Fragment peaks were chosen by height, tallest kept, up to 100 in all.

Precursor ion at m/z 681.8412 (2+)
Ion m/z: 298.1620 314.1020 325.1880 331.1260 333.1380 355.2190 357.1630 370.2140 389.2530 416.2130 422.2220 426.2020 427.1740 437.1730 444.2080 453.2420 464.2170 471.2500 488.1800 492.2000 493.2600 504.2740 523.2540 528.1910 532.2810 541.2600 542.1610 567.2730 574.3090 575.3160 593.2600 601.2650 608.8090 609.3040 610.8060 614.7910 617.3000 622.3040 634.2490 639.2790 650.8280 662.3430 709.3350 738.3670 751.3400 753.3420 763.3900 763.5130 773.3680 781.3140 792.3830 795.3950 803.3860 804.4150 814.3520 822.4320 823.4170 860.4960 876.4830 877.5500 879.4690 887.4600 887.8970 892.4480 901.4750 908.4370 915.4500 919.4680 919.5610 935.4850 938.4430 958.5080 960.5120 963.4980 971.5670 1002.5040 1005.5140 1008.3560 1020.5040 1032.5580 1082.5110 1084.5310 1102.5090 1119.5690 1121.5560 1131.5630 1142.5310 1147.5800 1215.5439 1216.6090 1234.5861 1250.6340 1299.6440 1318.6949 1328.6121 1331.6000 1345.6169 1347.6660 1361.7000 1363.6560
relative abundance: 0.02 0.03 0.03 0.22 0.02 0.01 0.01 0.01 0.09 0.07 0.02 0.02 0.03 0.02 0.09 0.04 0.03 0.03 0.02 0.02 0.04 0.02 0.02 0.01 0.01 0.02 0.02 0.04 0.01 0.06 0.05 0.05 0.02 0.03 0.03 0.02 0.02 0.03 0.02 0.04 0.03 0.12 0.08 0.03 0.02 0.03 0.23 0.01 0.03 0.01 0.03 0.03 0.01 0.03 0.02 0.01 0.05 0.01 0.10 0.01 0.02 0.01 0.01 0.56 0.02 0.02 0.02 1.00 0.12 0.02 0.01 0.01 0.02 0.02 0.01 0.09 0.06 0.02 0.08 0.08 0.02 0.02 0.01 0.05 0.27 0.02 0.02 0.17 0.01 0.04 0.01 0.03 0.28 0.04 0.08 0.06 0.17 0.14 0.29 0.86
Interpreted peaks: 422.2220 y4, 493.2600 y5 +A, 622.3040 y6 +E, 709.3350 y7 +S, 919.4680 y9 +PL, 1032.5580 y10 +I, 1147.5800 y11 +D, 331.1260 b3 +SQD, 444.2080 b4 +I, 541.2600 b5 +P, 804.4150 y8-H2O, 314.1020 b3-NH3, 426.2020 b4-H2O, 523.2540 b5-H2O, 416.2130 a4
Suggested sequence: SQDIPLSEASSTK - very strong
PTMs: none
Theoretical neutral mass: 1361.6674 Da
Precursor mass error: +0.3 ppm
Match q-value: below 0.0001
From protein: Dual oxidase maturation factor 1 (DUOXA1, Q1HG43)
Residues: 316-328
Observed mass: 1361.668 Da
Residues whose order the peaks leave open: S1-Q2, S10-K13
Probable co-eluting peptide: M(+15.99)PNEITSADTIR/2 at m/z 682.32, with 389.2530 y3, 488.1800 b4, 504.2740 y4, 575.3160 y5, 601.2650 b5, 662.3430 y6, 763.3900 y7, 876.4830 y8, 1005.5140 y9, 1119.5690 y10, 1216.6090 y11

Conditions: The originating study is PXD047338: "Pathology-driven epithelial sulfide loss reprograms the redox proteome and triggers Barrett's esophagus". The sample was prepared from Homo sapiens. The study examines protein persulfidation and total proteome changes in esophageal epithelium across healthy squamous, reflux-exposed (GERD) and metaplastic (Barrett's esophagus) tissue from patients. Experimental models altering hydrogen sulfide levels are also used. Sample details: material: esophageal biopsy. Protease for the digest: trypsin. Instrument = timsTOF Pro 2.